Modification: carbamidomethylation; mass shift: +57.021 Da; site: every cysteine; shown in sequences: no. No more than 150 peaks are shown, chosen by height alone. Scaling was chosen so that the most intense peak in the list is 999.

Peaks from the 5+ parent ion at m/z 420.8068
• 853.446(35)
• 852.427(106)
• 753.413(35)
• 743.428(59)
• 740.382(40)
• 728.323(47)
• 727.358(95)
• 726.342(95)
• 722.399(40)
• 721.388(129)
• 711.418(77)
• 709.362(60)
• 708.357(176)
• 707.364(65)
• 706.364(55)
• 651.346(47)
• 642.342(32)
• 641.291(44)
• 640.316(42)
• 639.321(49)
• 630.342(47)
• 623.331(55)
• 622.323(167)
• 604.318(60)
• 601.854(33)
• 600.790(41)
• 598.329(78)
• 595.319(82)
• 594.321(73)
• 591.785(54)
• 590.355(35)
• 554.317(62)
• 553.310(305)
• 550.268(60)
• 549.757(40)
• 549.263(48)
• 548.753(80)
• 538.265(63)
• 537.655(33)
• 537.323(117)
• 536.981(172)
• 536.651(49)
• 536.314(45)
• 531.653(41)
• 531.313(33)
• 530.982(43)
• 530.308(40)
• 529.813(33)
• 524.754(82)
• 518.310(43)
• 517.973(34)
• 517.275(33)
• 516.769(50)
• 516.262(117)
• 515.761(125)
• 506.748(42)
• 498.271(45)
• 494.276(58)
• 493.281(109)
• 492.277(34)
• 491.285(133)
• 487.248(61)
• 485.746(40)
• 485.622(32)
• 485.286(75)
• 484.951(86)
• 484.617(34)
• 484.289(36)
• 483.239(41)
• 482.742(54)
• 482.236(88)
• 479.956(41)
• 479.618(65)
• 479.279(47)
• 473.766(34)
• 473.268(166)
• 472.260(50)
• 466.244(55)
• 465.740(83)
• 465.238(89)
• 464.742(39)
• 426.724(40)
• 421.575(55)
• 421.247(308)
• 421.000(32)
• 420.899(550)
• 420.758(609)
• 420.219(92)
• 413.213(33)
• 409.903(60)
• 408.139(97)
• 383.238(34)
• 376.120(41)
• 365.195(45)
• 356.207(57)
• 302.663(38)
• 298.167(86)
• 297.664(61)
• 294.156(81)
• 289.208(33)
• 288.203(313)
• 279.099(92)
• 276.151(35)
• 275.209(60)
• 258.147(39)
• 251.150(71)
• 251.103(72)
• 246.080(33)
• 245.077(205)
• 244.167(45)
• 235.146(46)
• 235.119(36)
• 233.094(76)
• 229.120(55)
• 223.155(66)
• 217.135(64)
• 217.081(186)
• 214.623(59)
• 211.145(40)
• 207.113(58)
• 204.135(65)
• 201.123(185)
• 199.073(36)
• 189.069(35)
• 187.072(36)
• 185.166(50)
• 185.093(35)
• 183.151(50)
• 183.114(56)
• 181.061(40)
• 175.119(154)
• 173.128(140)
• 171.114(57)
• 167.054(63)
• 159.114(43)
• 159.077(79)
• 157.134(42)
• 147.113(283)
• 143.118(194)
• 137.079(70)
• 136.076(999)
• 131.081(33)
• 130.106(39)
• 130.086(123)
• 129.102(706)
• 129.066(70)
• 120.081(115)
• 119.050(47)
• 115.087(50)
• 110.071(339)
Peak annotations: 147.113 = y1 | 275.209 = y2 | 491.285 = y4 | 590.355 = y5 | 753.413 = y6 | 171.114 = b2 | 485.746 = b8²⁺ | 550.268 = b9²⁺ | 600.790 = b10²⁺ | 129.102 = y1-H2O | 130.086 = y1-NH3 | 473.268 = y4-H2O | 591.785 = b10-H2O²⁺ | 143.118 = a2 | 110.071 = immonium H | 136.076 = immonium Y | 130.106 = y1-H2O M+1 | 137.079 = immonium Y M+1
Sequences that fit:
- AVIHYRDDETM[+15.9949]YVESKK (fairly confident)
Modifications: oxidation on M11
Elemental formula: C91H142N24O31S
Calculated monoisotopic mass: 2098.9994 Da
Cleavages seen: 9 of 16
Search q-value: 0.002

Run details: Species listed for the study: Homo sapiens and Mus musculus. Sample conditions: strain: C57BL/6; material: cerebellum; genotype: Sacs knockout; extract: whole tissue lysate (8 M urea); method: Orbitrap Exploris 480. Protease for the digest: trypsin. Fragmentation method: HCD.